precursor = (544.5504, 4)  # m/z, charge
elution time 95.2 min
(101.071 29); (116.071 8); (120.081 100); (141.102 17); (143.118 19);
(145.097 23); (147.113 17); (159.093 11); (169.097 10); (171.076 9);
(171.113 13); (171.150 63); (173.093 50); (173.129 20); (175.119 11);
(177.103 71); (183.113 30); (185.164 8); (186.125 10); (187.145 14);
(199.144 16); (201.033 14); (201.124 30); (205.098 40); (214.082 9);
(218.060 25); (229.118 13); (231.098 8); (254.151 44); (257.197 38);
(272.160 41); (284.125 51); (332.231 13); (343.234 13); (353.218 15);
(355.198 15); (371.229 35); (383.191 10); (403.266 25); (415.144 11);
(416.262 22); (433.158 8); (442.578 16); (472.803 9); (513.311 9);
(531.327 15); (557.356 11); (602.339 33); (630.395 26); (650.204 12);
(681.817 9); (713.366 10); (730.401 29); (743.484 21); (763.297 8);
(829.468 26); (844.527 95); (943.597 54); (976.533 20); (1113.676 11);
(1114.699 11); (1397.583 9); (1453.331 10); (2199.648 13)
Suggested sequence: GC(+57.02)STEDIVVTAVVTLVQAGKK
Match probability: 99%
Modified residues: carbamidomethylation on C2
Molecular formula: C93H163N25O32S
Theoretical neutral mass: 2174.1617 Da
Explained intensity: 35%
Protein: Phosphate acetyltransferase (HMPREF9195_00377, A0AA87NUD3)
Observed mass: 2174.172 Da
Annotation: 844.527 [y8], 943.597 [y9], 254.151 [internal VTA-H2O], 272.160 [internal VTA], 257.197 [y2-H2O], 371.229 [internal VVTA], 101.071 [imm Q], 630.395 [y6], 218.060 [b2], 403.266 [y4], 743.484 [y7], 147.113 [y1], 531.327 [y5], 332.231 [y3], 650.204 [b6], 557.356 [y11 2+], 433.158 [internal STED], 763.297 [b7]

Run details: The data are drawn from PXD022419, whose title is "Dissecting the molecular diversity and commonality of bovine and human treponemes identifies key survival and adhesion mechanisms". Experimental condition: organism: Treponema sp. T19; material: cell pellet. Peptides were produced with trypsin as the protease. The mass spectrometer was Q Exactive.